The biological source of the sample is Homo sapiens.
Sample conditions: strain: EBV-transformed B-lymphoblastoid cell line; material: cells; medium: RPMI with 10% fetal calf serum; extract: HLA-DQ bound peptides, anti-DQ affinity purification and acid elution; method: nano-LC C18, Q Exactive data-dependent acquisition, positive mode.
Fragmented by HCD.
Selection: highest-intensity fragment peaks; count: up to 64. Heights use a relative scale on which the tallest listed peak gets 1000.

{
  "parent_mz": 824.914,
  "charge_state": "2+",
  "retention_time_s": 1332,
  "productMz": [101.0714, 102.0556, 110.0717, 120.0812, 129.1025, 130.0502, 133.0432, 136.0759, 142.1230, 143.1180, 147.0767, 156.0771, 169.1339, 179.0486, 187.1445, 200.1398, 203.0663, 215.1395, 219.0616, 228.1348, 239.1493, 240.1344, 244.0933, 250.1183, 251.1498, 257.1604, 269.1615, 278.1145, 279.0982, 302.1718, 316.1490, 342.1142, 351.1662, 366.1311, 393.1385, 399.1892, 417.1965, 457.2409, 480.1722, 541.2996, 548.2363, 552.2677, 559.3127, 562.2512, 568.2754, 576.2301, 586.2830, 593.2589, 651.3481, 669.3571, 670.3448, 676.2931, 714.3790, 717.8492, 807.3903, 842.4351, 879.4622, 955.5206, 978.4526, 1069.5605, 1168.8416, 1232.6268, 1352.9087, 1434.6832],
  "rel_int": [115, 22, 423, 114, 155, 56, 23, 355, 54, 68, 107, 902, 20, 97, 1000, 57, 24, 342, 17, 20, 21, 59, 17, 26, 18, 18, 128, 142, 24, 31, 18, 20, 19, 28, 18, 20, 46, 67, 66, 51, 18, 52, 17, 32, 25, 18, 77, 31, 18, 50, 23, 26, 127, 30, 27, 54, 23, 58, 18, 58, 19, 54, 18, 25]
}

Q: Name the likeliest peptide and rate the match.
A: TLSDYNIQKESTLH
Chance of being right: 99%
Competing matches: none found

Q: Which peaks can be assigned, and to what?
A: 101.0714 Imm-Q | 102.0556 Imm-E | 110.0717 Imm-H | 136.0759 Imm-Y | 156.0771 y1 | 187.1445 a2 | 200.1398 internal NI-CO | 203.0663 internal SD | 215.1395 b2 | 228.1348 internal NI | 250.1183 internal YN-CO | 251.1498 y2-H2O | 257.1604 internal QK | 269.1615 y2 | 278.1145 internal YN | 279.0982 internal DY | 302.1718 b3 | 316.1490 internal LSD | 366.1311 internal SDY | 393.1385 internal DYN | 399.1892 b4-H2O | 417.1965 b4 | 457.2409 y4 | 480.1722 internal SDYN | 562.2512 b5-H2O | 568.2754 y5-H2O | 586.2830 y5 | 676.2931 b6-H2O | 714.3790 y6 | 717.8492 y12 2+ | 807.3903 b7 | 842.4351 y7 | 955.5206 y8 | 1069.5605 y9 | 1232.6268 y10 | 1434.6832 y12